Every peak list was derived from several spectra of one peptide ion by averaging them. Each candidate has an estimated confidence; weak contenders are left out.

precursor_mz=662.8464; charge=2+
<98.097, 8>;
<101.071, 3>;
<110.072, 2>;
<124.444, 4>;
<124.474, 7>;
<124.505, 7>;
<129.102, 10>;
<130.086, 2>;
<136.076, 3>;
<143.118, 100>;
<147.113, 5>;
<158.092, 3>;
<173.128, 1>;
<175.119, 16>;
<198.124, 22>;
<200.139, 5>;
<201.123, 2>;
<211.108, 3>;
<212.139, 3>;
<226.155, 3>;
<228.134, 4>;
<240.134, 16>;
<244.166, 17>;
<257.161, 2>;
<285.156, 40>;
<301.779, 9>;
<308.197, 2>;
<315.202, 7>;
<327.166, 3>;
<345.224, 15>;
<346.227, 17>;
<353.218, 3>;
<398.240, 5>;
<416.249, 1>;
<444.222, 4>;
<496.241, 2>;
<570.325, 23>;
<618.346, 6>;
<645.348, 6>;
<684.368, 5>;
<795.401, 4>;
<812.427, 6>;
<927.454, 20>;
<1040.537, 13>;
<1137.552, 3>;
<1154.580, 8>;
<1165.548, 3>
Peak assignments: 147.11 y1+ +K; 244.17 y2+ +P; 315.20 y3+ +A; 416.25 y4+ +T; 570.33 y6+ +PG; 684.37 y7+ +N; 812.43 y8+ +Q; 927.45 y9+ +D; 1040.54 y10+ +I; 1154.58 y11+ +N; 285.16 b2+ +(cam)-LN; 398.24 b3+ +I; 129.10 y1-H2O+; 130.09 y1-NH3+; 226.16 y2-H2O+; 795.40 y8-NH3+; 1137.55 y11-NH3+; 496.24 b4-NH3+; 143.12 a1+; 257.16 a2+; 200.14 int(NI-CO); 228.13 int(NI); 327.17 int(PGTA); 101.07 Imm-Q
Match: (cam)-LNIDQNPGTAPK
Est. probability: 0.99
Could also be: none
Formula: C56H93N17O20
Bonds covered: 10 of 11
Protein: Thioredoxin 1 (trxA, P0AA25)
Location: 59-70
Protein's organism: Escherichia coli
Order taken from the database: P7-G8

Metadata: Sample from Escherichia coli. The data were collected using HCD fragmentation.